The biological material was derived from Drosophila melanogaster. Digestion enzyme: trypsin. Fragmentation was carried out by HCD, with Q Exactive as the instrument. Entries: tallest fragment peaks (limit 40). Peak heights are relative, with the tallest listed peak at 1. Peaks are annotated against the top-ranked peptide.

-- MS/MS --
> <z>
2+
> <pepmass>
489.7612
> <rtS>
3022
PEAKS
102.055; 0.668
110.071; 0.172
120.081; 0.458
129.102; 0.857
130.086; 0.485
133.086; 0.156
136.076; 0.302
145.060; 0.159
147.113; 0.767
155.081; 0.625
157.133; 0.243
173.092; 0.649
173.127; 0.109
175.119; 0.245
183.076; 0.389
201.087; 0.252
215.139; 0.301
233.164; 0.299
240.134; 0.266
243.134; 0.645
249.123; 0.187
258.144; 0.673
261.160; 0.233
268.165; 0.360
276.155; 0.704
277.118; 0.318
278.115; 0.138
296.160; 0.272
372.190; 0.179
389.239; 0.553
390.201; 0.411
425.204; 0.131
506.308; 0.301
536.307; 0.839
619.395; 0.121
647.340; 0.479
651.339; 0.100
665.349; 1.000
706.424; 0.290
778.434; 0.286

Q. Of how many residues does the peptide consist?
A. Length: 8 residues.

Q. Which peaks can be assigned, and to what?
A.
ion	m/z
y1 +K	147.113
y2 +E	276.155
y3 +L	389.239
y4 +F	536.307
y5 +E	665.349
y6 +I	778.434
b2 +EA	201.087
y1-H2O	129.102
y1-NH3	130.086
y2-H2O	258.144
y5-H2O	647.340
b2-H2O	183.076
b3-H2O	296.160
b4-H2O	425.204
a1	102.055
a2	173.092
internal-IE-CO	215.139
internal-FL-CO	233.164
internal-IE	243.134
internal-EF-CO	249.123
internal-FL	261.160
internal-EF	277.118
internal-IEF-H2O	372.190
internal-IEF	390.201
imm F	120.081

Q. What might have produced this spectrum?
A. EAIEFLEK (confidence 0.98)

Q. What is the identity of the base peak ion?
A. At m/z 665.349: y5, corresponding to the last 5 residues (EFLEK), charge 1+.

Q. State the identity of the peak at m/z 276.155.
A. The ion observed at m/z 276.155 is y2. It represents the last 2 residues (EK), charge 1+.